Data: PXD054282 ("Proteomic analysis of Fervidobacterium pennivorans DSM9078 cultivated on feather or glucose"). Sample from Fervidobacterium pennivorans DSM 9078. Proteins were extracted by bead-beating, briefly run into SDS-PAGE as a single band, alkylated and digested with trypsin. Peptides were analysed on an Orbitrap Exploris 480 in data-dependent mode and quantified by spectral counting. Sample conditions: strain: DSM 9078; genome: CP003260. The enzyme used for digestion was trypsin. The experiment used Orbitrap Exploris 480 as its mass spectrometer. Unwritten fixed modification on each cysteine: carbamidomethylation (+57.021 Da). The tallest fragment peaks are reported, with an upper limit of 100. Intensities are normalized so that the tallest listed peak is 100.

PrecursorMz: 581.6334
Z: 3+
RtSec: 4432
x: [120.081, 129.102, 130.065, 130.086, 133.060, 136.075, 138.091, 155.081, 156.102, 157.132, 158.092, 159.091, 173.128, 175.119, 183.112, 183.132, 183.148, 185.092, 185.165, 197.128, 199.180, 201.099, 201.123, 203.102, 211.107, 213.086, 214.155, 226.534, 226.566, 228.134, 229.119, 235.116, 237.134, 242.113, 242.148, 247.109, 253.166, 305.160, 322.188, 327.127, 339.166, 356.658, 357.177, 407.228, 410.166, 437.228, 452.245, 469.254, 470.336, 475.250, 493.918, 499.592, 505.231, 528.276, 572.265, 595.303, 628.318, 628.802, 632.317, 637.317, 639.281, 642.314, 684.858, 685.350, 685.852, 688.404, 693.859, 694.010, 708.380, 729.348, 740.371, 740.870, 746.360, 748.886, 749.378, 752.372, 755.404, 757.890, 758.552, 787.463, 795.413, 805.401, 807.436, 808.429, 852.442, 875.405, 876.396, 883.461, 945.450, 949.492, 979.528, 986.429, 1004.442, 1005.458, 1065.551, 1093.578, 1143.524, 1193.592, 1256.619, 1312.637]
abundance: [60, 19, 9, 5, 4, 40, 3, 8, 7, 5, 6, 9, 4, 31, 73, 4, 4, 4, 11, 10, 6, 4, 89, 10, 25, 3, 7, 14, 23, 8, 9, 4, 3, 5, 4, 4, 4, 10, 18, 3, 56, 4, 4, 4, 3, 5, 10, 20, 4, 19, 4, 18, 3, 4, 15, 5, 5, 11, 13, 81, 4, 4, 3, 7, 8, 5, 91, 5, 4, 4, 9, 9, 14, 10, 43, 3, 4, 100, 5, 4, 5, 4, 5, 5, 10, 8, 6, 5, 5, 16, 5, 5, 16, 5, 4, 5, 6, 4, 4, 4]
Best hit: EVQLIREENYFFR [99%]
Mods: none | Formula: C80H119N21O23 | Bonds covered: 10 of 12 | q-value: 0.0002 | Precursor neutral mass: 1741.878 Da | Residues the ladder does not order: E1-V2, I5-R6
Ions assigned: Imm-F (120.08), Imm-Y (136.08), y1-NH3 (158.09), y1 (175.12), a2 (201.12), b2-H2O (211.11), int(QL-CO) (214.16), int(VQ) (228.13), b2 (229.12), int(QL) (242.15), y2-NH3 (305.16), y2 (322.19), b3-H2O (339.17), b3 (357.18), b4-H2O (452.25), y3 (469.25), int(IREE) (528.28), y8-NH3^2 (572.27), y9-H2O^2 (628.32), y9-NH3^2 (628.80), y4 (632.32), y9^2 (637.32), y10-H2O^2 (684.86), y10-NH3^2 (685.35), y10-NH3^2 13C (685.85), y10^2 (693.86), y5 (746.36), y11-H2O^2 (748.89), y11-NH3^2 (749.38), y11^2 (757.89), y6 (875.41), b8-H2O (979.53), y7-H2O (986.43), y7 (1004.44), y8-NH3 (1143.52), b10-H2O (1256.62)
Looks chimeric with: VIPGSLFICR (2+), giving y4 (595.30), y5 (708.38), y6 (795.41), y7 (852.44), y8 (949.49)